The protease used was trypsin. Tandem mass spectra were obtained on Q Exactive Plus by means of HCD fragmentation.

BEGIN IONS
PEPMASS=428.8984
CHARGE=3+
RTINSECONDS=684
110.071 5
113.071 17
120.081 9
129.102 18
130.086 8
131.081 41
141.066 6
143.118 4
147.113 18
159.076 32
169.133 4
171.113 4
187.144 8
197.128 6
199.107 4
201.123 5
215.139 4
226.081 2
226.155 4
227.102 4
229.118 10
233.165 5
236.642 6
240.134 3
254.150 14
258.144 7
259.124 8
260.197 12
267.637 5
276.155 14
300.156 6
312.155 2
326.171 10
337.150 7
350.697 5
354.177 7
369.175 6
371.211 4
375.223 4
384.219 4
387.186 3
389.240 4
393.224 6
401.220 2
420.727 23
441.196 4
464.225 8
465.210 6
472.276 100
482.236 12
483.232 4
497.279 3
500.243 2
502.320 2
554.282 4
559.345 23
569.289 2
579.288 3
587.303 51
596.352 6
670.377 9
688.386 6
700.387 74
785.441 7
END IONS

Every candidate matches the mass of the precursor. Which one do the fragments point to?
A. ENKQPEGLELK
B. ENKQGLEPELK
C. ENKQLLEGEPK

Chosen: A (ENKQPEGLELK).

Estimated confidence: 99%
Peak labels: y1 147.113, y2 260.197, y3 389.240, y4 502.320, y5 559.345, y6 688.386, y7 785.441, y7++ 393.224, b4 500.243, y1-H2O 129.102, y1-NH3 130.086, y6-H2O 670.377, y7-H2O++ 384.219, b2-H2O 226.081, b3-H2O 354.177, b4-H2O 482.236, b5-H2O 579.288